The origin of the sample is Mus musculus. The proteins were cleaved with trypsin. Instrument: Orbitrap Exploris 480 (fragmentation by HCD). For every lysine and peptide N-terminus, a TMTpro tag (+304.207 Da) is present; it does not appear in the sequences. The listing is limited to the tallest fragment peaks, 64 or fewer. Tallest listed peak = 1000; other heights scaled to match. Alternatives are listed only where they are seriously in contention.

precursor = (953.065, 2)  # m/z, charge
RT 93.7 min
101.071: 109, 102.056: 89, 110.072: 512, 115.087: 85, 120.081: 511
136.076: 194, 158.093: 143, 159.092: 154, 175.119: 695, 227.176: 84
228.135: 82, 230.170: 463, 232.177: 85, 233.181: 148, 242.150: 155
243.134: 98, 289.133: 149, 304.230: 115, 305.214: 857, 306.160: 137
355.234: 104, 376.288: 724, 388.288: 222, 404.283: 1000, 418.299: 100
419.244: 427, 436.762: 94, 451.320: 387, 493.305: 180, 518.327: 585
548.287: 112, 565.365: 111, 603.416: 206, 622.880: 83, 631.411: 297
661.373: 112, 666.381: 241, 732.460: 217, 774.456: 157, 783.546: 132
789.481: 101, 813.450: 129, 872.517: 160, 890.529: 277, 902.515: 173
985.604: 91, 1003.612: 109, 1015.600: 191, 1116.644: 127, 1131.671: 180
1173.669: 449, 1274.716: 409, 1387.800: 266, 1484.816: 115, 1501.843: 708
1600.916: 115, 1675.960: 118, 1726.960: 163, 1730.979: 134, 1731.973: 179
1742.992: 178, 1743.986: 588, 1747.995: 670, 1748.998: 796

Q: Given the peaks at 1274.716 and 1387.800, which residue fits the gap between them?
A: A difference of 113.084 is observed; it matches leucine or isoleucine (L/I), residue mass 113.084.

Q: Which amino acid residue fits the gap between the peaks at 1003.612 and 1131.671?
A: A difference of 128.059 is observed; it matches glutamine (Q), residue mass 128.059.

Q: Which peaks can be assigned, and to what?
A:
175.119,y_1 +R
306.160,y_2 +M
419.244,y_3 +I
548.287,y_4 +E
661.373,y_5 +L
774.456,y_6 +L
902.515,y_7 +Q
1015.600,y_8 +I
1116.644,y_9 +T
1173.669,y_10 +G
1274.716,y_11 +T
1387.800,y_12 +L
1501.843,y_13 +N
404.283,b_1 +V
518.327,b_2 +N
631.411,b_3 +L
732.460,b_4 +T
789.481,b_5 +G
890.529,b_6 +T
1003.612,b_7 +I
1131.671,b_8 +Q
158.093,y_1-NH3
289.133,y_2-NH3
1484.816,y_13-NH3
872.517,b_6-H2O
985.604,b_7-H2O
376.288,a_1
603.416,a_3
227.176,internal-LL
228.135,internal-NL
242.150,internal-IQ
243.134,internal-LE
355.234,internal-IQL
101.071,imm Q
102.056,imm E
305.214,intact tag

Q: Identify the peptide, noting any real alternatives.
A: VNLTGTIQLLEIMR
Estimated confidence: 0.99

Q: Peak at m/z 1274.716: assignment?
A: You are looking at y_11 at m/z 1274.716, which corresponds to the last 11 residues (TGTIQLLEIMR), charge 1+.

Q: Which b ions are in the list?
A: b1, b2, b3, b4, b5, b6, b7 and b8.